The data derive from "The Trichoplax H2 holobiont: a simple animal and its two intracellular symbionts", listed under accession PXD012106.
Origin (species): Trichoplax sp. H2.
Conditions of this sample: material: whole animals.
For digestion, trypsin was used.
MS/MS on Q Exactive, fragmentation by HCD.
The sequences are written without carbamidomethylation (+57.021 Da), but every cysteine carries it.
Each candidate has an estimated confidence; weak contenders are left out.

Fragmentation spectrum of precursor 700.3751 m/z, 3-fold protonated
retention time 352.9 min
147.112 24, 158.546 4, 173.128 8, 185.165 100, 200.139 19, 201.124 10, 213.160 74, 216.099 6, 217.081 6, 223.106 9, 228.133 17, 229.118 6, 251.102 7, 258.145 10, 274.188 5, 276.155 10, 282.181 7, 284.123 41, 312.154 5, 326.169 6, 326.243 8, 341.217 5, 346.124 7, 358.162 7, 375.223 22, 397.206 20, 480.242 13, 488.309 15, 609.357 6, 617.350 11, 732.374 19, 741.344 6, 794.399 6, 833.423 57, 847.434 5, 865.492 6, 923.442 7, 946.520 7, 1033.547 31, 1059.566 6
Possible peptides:
1. LVLPADLTNESLTDEIVEK, 99%
Modifications: none
Calculated monoisotopic mass: 2098.1045 Da
Bonds covered: 11 of 18
From protein: Uncharacterized protein (TRIADDRAFT_63298, B3RXK7)
Residues whose order the peaks leave open: L1-V2, P4-D6, L7-E10, S11-L12
Fragment matches: y1 147.112; internal SL-CO 173.128; a2 185.165; internal SL 201.124; b2 213.160; internal TN 216.099; internal ES 217.081; internal DL 229.118; y2-H2O 258.145; y2 276.155; internal LPA 282.181; internal PAD 284.123; b3 326.243; internal TDE 346.124; internal DEI 358.162; y3 375.223; internal LPAD 397.206; y4 488.309; b6 609.357; y5 617.350; y6 732.374; y7 833.423; y9 1033.547